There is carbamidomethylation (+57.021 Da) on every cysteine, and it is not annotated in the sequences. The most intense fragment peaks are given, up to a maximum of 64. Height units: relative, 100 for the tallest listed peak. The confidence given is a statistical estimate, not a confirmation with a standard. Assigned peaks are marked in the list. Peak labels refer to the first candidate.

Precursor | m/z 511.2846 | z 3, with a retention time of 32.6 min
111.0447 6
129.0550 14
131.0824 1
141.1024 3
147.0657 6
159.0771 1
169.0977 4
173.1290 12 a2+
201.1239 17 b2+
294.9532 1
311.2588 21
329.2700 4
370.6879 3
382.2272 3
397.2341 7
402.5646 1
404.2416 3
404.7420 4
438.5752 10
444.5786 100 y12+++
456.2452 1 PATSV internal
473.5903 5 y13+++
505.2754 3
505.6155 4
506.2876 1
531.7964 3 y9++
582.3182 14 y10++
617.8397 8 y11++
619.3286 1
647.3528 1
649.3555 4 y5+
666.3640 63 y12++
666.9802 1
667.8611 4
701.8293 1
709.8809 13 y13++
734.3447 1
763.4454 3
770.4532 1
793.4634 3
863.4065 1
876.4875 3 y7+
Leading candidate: ISPATSVVQHSHLR
Posterior probability: 99%
Formula: C66H110N22O20 | Bond coverage: 7 of 13 | Order taken from the database: S6-V7, V8-Q9, H10-R14

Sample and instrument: The sample under study is from Homo sapiens. How were the ions fragmented? By HCD.